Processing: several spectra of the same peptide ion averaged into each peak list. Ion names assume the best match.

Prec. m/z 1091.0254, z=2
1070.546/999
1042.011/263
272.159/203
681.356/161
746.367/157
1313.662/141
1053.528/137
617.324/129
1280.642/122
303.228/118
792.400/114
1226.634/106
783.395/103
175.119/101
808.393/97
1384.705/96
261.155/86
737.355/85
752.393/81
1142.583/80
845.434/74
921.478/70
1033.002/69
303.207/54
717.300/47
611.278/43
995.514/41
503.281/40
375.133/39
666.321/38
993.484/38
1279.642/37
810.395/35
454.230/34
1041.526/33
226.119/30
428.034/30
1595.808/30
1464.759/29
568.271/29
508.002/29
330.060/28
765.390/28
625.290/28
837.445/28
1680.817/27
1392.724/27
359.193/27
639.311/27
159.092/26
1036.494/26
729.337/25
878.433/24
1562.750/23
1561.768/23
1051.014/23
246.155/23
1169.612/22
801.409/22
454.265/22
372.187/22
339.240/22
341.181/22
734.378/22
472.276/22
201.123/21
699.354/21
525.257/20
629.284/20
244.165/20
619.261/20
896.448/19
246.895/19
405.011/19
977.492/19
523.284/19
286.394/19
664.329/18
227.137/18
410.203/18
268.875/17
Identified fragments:
  201.123 internal LS
  226.119 internal PQ
  244.165 a3
  261.155 y2
  272.159 b3
  341.181 internal SGVP
  372.187 y3-H2O
  454.230 internal PQVE
  454.265 b5-H2O
  472.276 b5
  503.281 y4
  568.271 internal PQVEN
  617.324 y5
  681.356 internal PQVENL
  729.337 y6-NH3
  746.367 y6
  845.434 y7
  1053.528 y9-NH3
  1070.546 y9
  1169.612 y10
  1226.634 y11
  1313.662 y12
  1384.705 y13
Possible identities:
1. TGLLSSS(+79.97)AASGVPQVENLENK [0.55]
2. TGLLSS(+79.97)SAASGVPQVENLENK [0.40]
3. TGLLS(+79.97)SSAASGVPQVENLENK [0.05]
From protein: Argininosuccinate synthase (argG, P0A6E4)
Residues: 425-445

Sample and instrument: Source species: Escherichia coli. Fragmentation type: HCD.